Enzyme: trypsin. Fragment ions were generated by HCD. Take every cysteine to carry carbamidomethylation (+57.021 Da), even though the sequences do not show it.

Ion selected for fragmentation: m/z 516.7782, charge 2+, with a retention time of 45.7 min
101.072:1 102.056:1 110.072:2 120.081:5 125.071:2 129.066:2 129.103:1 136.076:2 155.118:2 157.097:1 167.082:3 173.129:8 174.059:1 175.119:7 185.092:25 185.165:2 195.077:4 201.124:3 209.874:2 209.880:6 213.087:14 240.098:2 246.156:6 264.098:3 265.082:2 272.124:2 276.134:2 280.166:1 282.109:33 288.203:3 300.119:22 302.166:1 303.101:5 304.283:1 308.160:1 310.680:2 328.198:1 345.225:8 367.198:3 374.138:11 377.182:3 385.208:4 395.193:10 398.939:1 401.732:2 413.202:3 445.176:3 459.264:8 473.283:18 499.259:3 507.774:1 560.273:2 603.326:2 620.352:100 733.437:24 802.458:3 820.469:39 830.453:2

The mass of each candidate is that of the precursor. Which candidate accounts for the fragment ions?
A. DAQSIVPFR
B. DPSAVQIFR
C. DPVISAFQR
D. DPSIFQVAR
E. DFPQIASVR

Result: D, DPSIFQVAR. Compare the matched b and y ions: 2 for A, 6 for B, 4 for C, 13 for D and 2 for E.

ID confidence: 99%
Marked peaks:
- y5, 620.352
- y7, 820.469
- b3-H2O, 282.109
- a2, 185.092
- y6, 733.437
- b3, 300.119
- y4, 473.283
- b2, 213.087
- b4-H2O, 395.193
- y3, 345.225
- y8^2, 459.264
- internal SI-CO, 173.129
- y1, 175.119
- y2, 246.156
- imm. F, 120.081
- b2-H2O, 195.077
- a4, 385.208
- y7-H2O, 802.458
- b4, 413.202
- internal SI, 201.124
- b5, 560.273
- y5^2, 310.680
- internal FQ, 276.134
- y5-NH3, 603.326
- a3, 272.124
- y7-H2O^2, 401.732
- precursor-H2O^2, 507.774
- y5-NH3^2, 302.166
- imm. Q, 101.072
- y3-NH3, 328.198